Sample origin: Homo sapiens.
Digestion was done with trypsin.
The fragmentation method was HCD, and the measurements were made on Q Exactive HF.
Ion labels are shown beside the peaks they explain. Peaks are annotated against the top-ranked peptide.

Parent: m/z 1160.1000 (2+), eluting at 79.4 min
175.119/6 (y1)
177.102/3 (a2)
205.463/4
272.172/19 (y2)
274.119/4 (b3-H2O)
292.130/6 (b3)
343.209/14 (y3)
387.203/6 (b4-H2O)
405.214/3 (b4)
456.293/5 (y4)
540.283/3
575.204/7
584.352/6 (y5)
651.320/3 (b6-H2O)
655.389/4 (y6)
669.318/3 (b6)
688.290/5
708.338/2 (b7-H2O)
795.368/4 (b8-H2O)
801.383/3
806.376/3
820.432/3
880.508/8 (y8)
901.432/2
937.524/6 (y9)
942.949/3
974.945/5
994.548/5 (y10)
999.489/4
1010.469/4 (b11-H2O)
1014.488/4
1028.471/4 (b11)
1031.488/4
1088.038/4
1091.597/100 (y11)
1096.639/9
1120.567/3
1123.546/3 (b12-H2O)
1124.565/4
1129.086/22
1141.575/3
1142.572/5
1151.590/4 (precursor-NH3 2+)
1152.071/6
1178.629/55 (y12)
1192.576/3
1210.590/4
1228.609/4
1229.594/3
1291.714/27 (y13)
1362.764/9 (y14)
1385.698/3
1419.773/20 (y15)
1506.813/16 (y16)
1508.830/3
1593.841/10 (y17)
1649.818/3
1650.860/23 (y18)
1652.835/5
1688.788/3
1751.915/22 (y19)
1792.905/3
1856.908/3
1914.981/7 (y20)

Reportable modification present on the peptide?
None to report.

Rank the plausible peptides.
GFSLYTGSSGALSPGGPQAQIAPR (near certain, 99%)

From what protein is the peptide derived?
EMILIN-1 (EMILIN1, Q9Y6C2), residues 28 to 51.

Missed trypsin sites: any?
Zero missed sites.

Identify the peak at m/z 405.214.
That's b4 at m/z 405.214, in other words the first 4 residues (GFSL), charge 1+.